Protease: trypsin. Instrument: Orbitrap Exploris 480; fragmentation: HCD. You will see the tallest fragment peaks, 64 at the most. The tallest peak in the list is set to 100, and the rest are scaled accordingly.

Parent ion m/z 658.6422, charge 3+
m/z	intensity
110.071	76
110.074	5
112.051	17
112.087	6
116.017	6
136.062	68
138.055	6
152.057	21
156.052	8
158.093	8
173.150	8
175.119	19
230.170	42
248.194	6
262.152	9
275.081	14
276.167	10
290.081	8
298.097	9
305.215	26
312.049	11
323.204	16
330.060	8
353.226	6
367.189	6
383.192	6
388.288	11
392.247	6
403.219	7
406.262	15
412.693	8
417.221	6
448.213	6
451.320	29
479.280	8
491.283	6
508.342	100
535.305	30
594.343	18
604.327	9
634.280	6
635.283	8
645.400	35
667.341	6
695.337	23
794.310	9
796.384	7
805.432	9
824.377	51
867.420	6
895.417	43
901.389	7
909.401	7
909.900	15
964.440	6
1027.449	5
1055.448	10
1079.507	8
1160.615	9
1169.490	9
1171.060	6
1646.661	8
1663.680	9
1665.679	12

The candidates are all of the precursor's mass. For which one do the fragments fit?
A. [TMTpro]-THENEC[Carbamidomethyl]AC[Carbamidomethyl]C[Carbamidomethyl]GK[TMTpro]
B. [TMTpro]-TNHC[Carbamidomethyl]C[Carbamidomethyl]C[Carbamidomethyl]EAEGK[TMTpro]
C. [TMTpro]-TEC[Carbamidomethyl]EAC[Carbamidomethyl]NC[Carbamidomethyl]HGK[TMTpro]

C; [TMTpro]-TEC[Carbamidomethyl]EAC[Carbamidomethyl]NC[Carbamidomethyl]HGK[TMTpro]. b and y ions with a match: 3 for A, 3 for B and 14 for C.

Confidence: 0.99
Interpreted peaks: 451.320 [y1], 508.342 [y2], 645.400 [y3], 323.204 [y3²⁺], 805.432 [y4], 403.219 [y4²⁺], 1079.507 [y6], 406.262 [b1], 535.305 [b2], 695.337 [b3], 824.377 [b4], 895.417 [b5], 1055.448 [b6], 1169.490 [b7], 667.341 [a3], 796.384 [a4], 867.420 [a5], 1027.449 [a6], 275.081 [internal C[Carbamidomethyl]N], 290.081 [internal EC[Carbamidomethyl]], 298.097 [internal C[Carbamidomethyl]H], 110.071 [immonium H], 305.215 [intact tag]